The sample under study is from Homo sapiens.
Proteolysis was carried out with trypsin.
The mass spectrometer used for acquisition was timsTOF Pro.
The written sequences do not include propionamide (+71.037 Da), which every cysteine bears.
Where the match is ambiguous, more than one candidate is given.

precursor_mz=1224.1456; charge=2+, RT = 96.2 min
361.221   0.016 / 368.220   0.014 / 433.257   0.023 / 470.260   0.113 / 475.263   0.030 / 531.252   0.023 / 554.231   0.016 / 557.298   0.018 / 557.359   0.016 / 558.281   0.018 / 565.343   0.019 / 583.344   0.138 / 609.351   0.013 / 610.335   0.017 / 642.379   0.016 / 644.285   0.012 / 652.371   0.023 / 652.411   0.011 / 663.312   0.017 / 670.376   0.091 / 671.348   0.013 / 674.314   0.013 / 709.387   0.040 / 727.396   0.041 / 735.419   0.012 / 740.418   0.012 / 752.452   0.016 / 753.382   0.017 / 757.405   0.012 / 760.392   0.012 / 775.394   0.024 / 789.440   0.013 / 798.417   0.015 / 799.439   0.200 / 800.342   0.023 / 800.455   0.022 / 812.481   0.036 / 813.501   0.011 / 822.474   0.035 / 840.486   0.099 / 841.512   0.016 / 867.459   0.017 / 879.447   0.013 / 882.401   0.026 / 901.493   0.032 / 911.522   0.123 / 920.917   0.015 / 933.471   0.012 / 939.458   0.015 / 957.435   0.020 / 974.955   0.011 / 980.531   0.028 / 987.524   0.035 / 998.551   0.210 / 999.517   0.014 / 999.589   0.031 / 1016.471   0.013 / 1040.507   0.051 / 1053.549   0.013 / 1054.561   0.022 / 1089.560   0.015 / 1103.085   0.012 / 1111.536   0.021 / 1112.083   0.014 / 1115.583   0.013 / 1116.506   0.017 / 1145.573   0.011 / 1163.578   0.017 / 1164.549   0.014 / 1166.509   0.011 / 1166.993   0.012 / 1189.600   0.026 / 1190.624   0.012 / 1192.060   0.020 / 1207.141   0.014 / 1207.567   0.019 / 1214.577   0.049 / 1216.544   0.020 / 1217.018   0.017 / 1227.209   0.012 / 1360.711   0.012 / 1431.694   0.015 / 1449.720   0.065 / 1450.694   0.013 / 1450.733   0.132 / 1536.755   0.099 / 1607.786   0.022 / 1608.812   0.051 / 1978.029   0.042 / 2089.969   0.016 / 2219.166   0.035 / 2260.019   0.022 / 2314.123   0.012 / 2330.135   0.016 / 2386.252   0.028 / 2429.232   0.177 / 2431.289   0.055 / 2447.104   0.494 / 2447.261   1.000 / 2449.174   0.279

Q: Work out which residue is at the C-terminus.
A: R, that is, arginine.

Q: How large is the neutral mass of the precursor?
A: Subtract 1.00728 from the m/z and multiply the result by 2: 2446.277 Da.

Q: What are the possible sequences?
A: DLLGAISGIASPYTTSTPNINSVR (confidence 99%)

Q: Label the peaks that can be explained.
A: 361.221 y3, 475.263 y4, 799.439 y7, 987.524 y9, 1189.600 y11, 1449.720 y13, 1536.755 y14, 1607.786 y15, 1978.029 y19, 1053.549 y21++, 2219.166 y22, 470.260 b5, 583.344 b6, 670.376 b7, 727.396 b8, 840.486 b9, 911.522 b10, 998.551 b11, 565.343 b6-H2O, 652.371 b7-H2O, 709.387 b8-H2O, 822.474 b9-H2O, 980.531 b11-H2O, 642.379 a7, 2447.261 p

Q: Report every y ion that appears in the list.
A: y3, y4, y7, y9, y11, y13, y14, y15, y19, y21 and y22.

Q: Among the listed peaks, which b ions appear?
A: b5, b6, b7, b8, b9, b10 and b11.